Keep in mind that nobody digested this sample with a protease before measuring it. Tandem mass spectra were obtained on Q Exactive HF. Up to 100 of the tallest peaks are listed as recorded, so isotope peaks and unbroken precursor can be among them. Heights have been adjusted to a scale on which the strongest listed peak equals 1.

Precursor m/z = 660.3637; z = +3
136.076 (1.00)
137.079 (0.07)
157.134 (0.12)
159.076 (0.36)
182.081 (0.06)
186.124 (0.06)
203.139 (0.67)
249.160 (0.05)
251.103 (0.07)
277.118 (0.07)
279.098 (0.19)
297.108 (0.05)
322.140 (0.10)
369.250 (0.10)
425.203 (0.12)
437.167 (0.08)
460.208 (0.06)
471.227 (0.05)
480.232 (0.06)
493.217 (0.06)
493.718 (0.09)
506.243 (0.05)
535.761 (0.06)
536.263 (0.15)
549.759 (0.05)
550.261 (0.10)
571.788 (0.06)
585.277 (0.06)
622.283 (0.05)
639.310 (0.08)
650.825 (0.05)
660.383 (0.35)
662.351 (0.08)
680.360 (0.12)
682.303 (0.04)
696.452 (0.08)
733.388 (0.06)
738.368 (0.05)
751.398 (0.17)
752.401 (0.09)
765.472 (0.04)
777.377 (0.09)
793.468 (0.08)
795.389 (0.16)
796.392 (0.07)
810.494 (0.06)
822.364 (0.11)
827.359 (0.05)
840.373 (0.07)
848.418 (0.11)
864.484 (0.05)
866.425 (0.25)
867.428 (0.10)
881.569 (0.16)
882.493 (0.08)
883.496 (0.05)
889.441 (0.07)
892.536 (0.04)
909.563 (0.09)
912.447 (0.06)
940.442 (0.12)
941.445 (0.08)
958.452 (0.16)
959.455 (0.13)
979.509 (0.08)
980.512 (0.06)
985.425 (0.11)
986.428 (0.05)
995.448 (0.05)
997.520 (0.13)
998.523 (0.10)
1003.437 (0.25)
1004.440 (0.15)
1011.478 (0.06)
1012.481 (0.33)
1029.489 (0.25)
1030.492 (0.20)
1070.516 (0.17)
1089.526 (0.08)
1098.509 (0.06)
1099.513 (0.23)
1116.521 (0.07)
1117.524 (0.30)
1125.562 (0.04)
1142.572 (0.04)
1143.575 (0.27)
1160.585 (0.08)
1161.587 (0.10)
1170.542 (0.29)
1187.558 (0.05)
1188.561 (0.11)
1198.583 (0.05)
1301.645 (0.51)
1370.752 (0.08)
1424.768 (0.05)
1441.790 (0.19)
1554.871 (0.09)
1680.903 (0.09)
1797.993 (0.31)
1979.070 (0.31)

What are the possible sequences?
1. NRAKLLNVGFQEALKDY (99%)

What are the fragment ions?
Imm-Y = 136.076; Imm-Y M+1 = 137.079; y1+ = 182.081; y2-H2O+ = 279.098; y2+ = 297.108; y3+ = 425.203; y9++ = 535.761; b6+ = 696.452; y6+ = 738.368; b7-NH3+ = 793.468; b7+ = 810.494; y7-H2O+ = 848.418; y7+ = 866.425; y7+ M+1 = 867.428; a8+ = 881.569; b8-NH3+ = 892.536; b8+ = 909.563; y9+ = 1070.516; b12+ = 1370.752; b13-NH3+ = 1424.768; b13+ = 1441.790; b14+ = 1554.871; b16+ = 1797.993; parent+ = 1979.070

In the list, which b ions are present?
b6, b7, b8, b12, b13, b14 and b16.

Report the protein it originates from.
Beta-1,4-galactosyltransferase 1 (B4GALT1, P15291, Homo sapiens), residues 223 to 239.

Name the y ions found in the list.
y1, y2, y3, y6, y7 and y9.